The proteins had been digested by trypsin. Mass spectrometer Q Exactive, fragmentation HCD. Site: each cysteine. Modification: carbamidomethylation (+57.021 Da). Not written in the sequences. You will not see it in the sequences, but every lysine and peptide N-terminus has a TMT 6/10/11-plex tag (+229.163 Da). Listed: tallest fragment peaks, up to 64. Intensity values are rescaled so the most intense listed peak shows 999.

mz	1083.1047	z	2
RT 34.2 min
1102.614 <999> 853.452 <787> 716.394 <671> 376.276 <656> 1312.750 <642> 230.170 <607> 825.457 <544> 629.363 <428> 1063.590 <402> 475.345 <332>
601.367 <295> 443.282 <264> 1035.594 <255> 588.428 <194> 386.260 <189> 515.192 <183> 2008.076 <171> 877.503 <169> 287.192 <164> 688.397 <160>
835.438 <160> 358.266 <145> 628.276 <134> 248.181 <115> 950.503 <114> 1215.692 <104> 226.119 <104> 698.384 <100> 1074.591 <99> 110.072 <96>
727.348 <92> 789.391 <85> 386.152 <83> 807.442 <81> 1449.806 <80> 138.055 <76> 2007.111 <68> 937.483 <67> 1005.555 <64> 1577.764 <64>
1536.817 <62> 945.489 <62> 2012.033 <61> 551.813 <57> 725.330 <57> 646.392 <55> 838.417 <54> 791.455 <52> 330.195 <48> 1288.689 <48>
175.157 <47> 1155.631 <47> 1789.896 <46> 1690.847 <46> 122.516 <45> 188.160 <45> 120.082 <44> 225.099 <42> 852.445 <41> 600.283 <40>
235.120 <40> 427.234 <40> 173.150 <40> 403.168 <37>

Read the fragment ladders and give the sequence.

Neutral mass 2164.195 Da (precursor m/z 1083.1047, 2+).

Reading the y ions from the C-terminus, with water plus a proton (19.018) as the start:
y1 376.276: +357.258 = K(+229.16)
y2 475.345: +99.069 = V
y3 588.428: +113.083 = L/I
y5 877.503: +289.075 = possibly C(+57.02) + E
y6 1005.555: +128.052 = Q
y7 1102.614: +97.059 = P
y8 1215.692: +113.078 = L/I
y9 1312.750: +97.058 = P
y10 1449.806: +137.056 = H
Beyond the last y ion, up to the whole peptide (MH+): 715.40 = a stretch of undetermined residues

The b ladder begins at 1.007 (a proton) and is read from the N-terminus:
b1 287.192: +286.185 = G with the terminal +229.16
b2 386.260: +99.068 = V
b3 443.282: +57.022 = G
b4 629.363: +186.081 = W
b5 716.394: +87.031 = S
b6 853.452: +137.058 = H
b7 950.503: +97.051 = P
b8 1063.590: +113.087 = L/I
b10 1288.689: +225.099 = possibly P + Q
b12 1577.764: +289.075 = possibly C(+57.02) + E
b13 1690.847: +113.083 = L/I
Subtracting water and the last b ion from MH+: 456.34 = possibly K(+229.16) + V

Combined: GVGWSHPLPQ{289.075}LVK. These steps give only the mass of each gap. L is written for L/I.

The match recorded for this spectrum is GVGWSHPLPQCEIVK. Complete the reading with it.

Gap 289.075 -> C[+57.0215]E (289.073)
Whole peptide: calculated 2164.187 Da, measured 2164.195.

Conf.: near certain, 99%
What each peak is: y7 = 1102.614, b6 = 853.452, b5 = 716.394, y1 = 376.276, y9 = 1312.750, whole tag = 230.170, a6 = 825.457, b4 = 629.363, b8 = 1063.590, y2 = 475.345, a4 = 601.367, b3 = 443.282, a8 = 1035.594, y3 = 588.428, b2 = 386.260, internal-PQCE = 515.192, y5 = 877.503, b1 = 287.192, a5 = 688.397, b6-H2O = 835.438, a2 = 358.266, internal-PQCEI = 628.276, b7 = 950.503, y8 = 1215.692, internal-PQ = 226.119, b5-H2O = 698.384, precursor-NH3²⁺ = 1074.591, imm. H = 110.072, internal-PQCEIV = 727.348, b12²⁺ = 789.391, internal-PQC = 386.152, y10 = 1449.806, y6 = 1005.555, b12 = 1577.764, y7²⁺ = 551.813, internal-PLPQCE = 725.330, b10 = 1288.689, b13 = 1690.847, internal-SH = 225.099, internal-HP = 235.120, internal-CEI = 403.168